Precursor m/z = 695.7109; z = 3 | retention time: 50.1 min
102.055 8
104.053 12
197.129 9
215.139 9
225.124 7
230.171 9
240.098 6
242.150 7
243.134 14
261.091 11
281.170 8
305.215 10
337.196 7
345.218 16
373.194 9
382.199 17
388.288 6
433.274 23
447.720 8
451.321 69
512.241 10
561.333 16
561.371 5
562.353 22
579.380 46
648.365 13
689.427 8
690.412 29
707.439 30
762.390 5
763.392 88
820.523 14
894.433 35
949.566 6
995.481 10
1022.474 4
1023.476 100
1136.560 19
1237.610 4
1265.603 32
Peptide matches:
- (tmtpro)-QQSDMELEIQQK(tmtpro), almost certain, 99%
Elemental formula: C76[13C]14H151N19[15N]4O30S
Share of listed intensity explained: 85%
Cleavages seen: 11 of 11
From protein: Isoleucine--tRNA ligase, mitochondrial (Iars2, Q8BIJ6)
Protein positions: 79-90
Protein's organism: Mus musculus
Neutral mass: 2084.111 Da
Interpreted peaks: 102.055: immonium E; 104.053: immonium M; 215.139: int. EL-CO; 225.124: int. EL-H2O; 242.150: int. IQ; 243.134: int. EL; 261.091: int. ME; 305.215: intact tag; 433.274: b1; 451.321: y1; 561.333: b2; 561.371: y2-H2O; 562.353: y2-NH3; 579.380: y2; 648.365: b3; 689.427: y3-H2O; 690.412: y3-NH3; 707.439: y3; 763.392: b4; 820.523: y4; 894.433: b5; 949.566: y5; 995.481: a6; 1023.476: b6; 1136.560: b7; 1237.610: a8; 1265.603: b8

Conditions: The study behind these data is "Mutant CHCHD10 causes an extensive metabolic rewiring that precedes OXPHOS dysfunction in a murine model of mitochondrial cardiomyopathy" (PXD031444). The biological source of the sample is Mus musculus. Experimental condition: material: heart. Digested with trypsin. MS2 spectra: HCD, acquired on Orbitrap Fusion Lumos.